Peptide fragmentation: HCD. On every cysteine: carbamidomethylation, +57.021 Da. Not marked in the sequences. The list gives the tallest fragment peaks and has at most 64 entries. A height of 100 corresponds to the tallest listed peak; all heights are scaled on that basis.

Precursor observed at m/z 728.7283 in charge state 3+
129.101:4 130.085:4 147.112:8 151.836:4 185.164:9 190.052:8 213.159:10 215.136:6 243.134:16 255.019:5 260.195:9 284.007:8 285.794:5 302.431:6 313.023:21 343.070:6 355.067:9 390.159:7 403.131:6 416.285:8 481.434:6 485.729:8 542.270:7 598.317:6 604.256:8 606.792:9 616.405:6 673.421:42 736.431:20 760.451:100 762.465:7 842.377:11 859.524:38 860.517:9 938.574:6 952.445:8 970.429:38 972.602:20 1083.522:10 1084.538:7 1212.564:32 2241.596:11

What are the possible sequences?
{"IVEQQDEQLELVSGSIGVLK": "99%"}

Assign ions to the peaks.
147.112: y1, 260.195: y2, 416.285: y4, 616.405: y6, 673.421: y7, 760.451: y8, 859.524: y9, 972.602: y10, 213.159: b2, 598.317: b5, 842.377: b7, 1083.522: b9, 1212.564: b10, 129.101: y1-H2O, 130.085: y1-NH3, 185.164: a2, 215.136: int LE-CO, 243.134: int LE

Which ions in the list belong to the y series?
y1, y2, y4, y6, y7, y8, y9 and y10.